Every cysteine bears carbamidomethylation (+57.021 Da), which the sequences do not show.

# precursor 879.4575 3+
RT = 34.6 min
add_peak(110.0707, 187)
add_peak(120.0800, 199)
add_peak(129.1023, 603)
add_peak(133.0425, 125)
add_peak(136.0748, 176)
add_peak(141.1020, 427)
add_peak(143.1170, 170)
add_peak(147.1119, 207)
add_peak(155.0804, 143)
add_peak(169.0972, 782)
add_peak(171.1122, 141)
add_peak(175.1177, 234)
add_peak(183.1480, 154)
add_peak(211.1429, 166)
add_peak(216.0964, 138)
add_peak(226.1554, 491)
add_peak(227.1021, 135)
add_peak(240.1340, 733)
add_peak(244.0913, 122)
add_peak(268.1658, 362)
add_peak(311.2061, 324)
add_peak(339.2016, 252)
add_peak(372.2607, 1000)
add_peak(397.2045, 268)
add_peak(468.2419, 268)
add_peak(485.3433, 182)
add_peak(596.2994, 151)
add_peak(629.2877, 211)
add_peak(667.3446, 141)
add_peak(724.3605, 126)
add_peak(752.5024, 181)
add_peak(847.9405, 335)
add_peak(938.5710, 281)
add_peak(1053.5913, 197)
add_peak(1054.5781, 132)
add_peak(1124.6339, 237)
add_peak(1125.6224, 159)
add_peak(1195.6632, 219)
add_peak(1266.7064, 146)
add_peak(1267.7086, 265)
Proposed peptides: {"APAVEAGAGSSSSQGLAAADGEGPLLPKK": "99%"}
Error: +2.0 ppm
Explained intensity: 80%
Backbone bonds with an ion: 16 of 28
Neutral mass: 2635.351 Da
Peaks accounted for:
147.1119  y1+
372.2607  y3+
485.3433  y4+
752.5024  y7+
938.5710  y9+
1053.5913  y10+
1124.6339  y11+
1195.6632  y12+
1266.7064  y13+
169.0972  b2+
240.1340  b3+
339.2016  b4+
468.2419  b5+
596.2994  b7+
667.3446  b8+
724.3605  b9+
129.1023  y1-H2O+
141.1020  a2+
311.2061  a4+
143.1170  internal AV-CO
155.0804  internal GP
171.1122  internal AV
183.1480  internal PL-CO
211.1429  internal PL
216.0964  internal SQ
226.1554  internal PK
244.0913  internal ADG
268.1658  internal PAV
397.2045  internal PAVE

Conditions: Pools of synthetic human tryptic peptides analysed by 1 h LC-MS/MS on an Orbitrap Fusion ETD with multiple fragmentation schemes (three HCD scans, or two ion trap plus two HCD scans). Fragmentation: HCD. Origin: chemical peptide synthesis.